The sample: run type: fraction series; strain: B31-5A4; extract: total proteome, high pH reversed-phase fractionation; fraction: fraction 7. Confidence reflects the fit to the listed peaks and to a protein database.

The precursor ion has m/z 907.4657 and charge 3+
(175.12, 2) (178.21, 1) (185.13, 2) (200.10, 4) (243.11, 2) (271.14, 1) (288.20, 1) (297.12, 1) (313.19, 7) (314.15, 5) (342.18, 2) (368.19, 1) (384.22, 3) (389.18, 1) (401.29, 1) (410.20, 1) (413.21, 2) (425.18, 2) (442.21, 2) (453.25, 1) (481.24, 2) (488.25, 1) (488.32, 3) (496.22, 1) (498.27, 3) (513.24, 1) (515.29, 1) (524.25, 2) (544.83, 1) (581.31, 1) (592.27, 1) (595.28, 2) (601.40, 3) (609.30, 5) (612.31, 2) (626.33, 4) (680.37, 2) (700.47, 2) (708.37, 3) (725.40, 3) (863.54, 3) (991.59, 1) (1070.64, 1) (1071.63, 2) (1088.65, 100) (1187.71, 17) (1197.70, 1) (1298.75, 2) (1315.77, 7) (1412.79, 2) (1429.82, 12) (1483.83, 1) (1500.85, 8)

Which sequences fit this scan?
(ac)-LTQSAM(ox)AM(ox)IAQANQVPQYVLSLLR (0.90)

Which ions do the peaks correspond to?
1088.65: y9, 1187.71: y10, 1429.82: y12, 1500.85: y13, 1315.77: y11, 313.19: IAQ internal, 314.15: QAN internal, 200.10: AQ internal, 601.40: y5, 488.32: y4, 863.54: y7, 384.22: IAQA internal, 1071.63: y9-NH3, 243.11: NQ internal, 185.13: IA internal, 700.47: y6, 175.12: y1, 1298.75: y11-NH3, 413.21: ANQV internal, 1412.79: y12-NH3, 342.18: NQV internal, 442.21: QANQ internal, 991.59: y8, 544.83: y9^2+, 271.14: AQA internal, 488.25: VPQY internal, 288.20: y2, 401.29: y3, 1483.83: y13-NH3, 1070.64: y9-H2O, 389.18: PQY internal, 453.25: QVPQ internal